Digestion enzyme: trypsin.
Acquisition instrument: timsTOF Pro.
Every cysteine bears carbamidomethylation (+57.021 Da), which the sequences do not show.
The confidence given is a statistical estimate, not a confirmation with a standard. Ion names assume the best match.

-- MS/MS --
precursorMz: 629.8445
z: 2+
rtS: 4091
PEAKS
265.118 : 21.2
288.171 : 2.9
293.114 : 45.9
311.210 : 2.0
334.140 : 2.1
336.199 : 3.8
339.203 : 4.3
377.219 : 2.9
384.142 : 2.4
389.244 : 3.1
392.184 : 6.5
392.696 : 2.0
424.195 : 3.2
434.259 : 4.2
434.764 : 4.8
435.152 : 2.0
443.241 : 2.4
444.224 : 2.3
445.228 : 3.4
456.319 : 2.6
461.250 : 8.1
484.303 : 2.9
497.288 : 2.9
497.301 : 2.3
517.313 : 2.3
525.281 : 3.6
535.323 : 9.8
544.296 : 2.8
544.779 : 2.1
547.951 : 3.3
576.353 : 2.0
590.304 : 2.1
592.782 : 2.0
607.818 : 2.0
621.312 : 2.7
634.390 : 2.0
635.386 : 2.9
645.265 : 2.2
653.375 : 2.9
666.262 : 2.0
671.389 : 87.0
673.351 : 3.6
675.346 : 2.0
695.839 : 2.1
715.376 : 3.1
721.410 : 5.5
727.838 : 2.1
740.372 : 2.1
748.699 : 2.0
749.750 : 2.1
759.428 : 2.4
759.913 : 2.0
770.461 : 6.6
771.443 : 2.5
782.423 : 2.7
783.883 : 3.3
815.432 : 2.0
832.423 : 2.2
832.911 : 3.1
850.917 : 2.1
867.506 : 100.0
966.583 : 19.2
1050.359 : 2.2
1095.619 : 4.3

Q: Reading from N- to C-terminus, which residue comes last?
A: Lysine, K.

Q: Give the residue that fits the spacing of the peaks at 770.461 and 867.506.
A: Taking the difference yields 97.045, in agreement with proline (P), residue mass 97.053.

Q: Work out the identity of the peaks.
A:
mz,ion
461.250,y3
671.389,y5
336.199,y5 2+
770.461,y6
867.506,y7
434.259,y7 2+
966.583,y8
1095.619,y9
293.114,b2
392.184,b3
443.241,y3-H2O
444.224,y3-NH3
377.219,y6-NH3 2+
265.118,a2
339.203,int. PIQ
525.281,int. PIQW
535.323,int. PVPIQ
721.410,int. PVPIQW

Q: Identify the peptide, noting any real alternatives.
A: YEVPVPIQWK (prob. 99%)

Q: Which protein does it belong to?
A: Maltase (D4NWE4), residues 1079 to 1088; number of other genes with the same peptide: 4.

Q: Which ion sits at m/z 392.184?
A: The ion b3 accounts for m/z 392.184: the first 3 residues (YEV), charge 1+.

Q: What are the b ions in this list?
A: b2 and b3.